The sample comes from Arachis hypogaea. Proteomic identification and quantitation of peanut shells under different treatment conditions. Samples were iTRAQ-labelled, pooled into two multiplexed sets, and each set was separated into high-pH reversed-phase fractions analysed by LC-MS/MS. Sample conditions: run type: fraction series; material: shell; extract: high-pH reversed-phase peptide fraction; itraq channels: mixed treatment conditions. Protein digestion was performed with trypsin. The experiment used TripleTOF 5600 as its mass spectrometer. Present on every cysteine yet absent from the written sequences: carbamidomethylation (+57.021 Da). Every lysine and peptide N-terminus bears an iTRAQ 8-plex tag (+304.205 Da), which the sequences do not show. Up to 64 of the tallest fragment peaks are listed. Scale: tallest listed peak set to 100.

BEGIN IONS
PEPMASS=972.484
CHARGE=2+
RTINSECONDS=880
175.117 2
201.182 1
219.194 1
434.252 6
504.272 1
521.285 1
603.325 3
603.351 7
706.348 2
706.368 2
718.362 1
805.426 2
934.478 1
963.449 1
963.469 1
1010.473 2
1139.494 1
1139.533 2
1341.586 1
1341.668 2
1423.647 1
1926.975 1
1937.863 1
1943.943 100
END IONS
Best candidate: ESGQVEYEDVSLER
Probability: 0.99
Modified residues: only the fixed ones
Formula: C75[13C]7H130N21[15N]O32
Theoretical neutral mass: 1942.9427 Da
Explained intensity: 90%
Interpreted peaks: {"175.117": "y1", "434.252": "b1", "504.272": "y4", "521.285": "b2", "603.351": "y5", "706.368": "b4", "718.362": "y6", "805.426": "b5", "934.478": "b6", "963.469": "p-H2O++", "1010.473": "y8", "1139.533": "y9", "1341.586": "b9", "1423.647": "y12", "1943.943": "p"}